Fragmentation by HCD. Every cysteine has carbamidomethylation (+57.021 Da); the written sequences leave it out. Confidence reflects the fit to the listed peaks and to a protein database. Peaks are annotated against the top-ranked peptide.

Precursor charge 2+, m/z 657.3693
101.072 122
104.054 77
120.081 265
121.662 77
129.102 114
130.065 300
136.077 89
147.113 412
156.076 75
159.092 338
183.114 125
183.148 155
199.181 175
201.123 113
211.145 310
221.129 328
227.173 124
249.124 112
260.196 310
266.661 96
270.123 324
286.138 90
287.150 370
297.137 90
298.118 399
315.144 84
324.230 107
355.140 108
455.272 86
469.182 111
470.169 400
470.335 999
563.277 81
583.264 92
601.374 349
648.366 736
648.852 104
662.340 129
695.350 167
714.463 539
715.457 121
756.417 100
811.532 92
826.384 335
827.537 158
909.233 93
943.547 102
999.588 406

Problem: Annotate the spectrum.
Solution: 147.113 y1+ | 260.196 y2+ | 470.335 y4+ | 601.374 y5+ | 714.463 y6+ | 827.537 y7+ | 999.588 y9+ | 315.144 b2+ | 129.102 y1-H2O+ | 297.137 b2-H2O+ | 298.118 b2-NH3+ | 355.140 b3-NH3+ | 469.182 b4-H2O+ | 470.169 b4-NH3+ | 695.350 b6-H2O+ | 826.384 b7-H2O+ | 101.072 a1+ | 287.150 a2+ | 648.366 prec-H2O++ | 648.852 prec-NH3++ | 183.148 internal PL-CO | 199.181 internal IL-CO | 211.145 internal PL | 227.173 internal IL | 286.138 internal GDI | 324.230 internal PLL | 104.054 imm M | 159.092 imm W

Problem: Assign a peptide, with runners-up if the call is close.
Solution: QWGDILMPLLK (prob. 99%)

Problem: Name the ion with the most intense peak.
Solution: Identity of m/z 470.335: y4+ - the last 4 residues (PLLK), charge 1+.

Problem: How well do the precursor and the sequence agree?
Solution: Error +2.1 ppm vs. calculated m/z 657.3679.

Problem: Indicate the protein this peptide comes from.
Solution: Glucoside xylosyltransferase 1 (GXYLT1, Q4G148), residues 297 to 307.

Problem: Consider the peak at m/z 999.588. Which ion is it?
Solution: Ion: y9+. m/z: 999.588. Corresponds to the last 9 residues (GDILMPLLK), charge 1+.